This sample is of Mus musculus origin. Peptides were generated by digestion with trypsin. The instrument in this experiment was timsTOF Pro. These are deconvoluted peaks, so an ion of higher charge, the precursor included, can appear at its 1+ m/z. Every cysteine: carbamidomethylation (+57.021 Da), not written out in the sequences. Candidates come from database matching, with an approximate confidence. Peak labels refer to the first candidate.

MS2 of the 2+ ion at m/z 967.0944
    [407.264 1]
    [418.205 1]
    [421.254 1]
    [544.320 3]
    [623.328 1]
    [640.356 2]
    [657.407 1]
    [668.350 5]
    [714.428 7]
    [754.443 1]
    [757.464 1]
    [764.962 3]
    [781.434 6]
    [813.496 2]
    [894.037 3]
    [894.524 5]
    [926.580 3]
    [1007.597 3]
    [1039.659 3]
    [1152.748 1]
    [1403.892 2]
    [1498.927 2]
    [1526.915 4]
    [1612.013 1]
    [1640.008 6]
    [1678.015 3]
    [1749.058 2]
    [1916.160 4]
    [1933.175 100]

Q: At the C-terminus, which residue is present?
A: Lysine (K).

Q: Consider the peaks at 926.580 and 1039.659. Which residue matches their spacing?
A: That is a gap of 113.079, so it matches leucine or isoleucine (L/I) (residue mass 113.084).

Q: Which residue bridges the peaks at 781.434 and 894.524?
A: Gap of 113.090 observed, consistent with residue mass 113.084 for leucine or isoleucine (L/I).

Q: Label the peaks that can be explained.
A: 407.26 -> y3 +IFK, 544.32 -> y4 +H, 657.41 -> y5 +L, 714.43 -> y6 +G, 813.50 -> y7 +V, 926.58 -> y8 +L, 1039.66 -> y9 +L, 1152.75 -> y10 +L, 1678.02 -> y14, 1749.06 -> y15 +A, 668.35 -> b6, 781.43 -> b7 +L, 894.52 -> b8 +L, 1007.60 -> b9 +L, 1526.92 -> b14, 1640.01 -> b15 +I, 894.04 -> b16 2+ +F, 757.46 -> y13-NH3 2+, 640.36 -> a6, 1498.93 -> a14, 1612.01 -> a15, 1933.18 -> precursor, 421.25 -> internal GLHI

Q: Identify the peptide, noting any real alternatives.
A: AIAFQHLLLLVGLHIFK
Chance of being right: 0.99

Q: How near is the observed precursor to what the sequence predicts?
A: Taking 967.0929 as the calculated m/z, the error equals +1.5 ppm.

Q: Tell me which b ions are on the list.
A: b6, b7, b8, b9, b14, b15 and b16.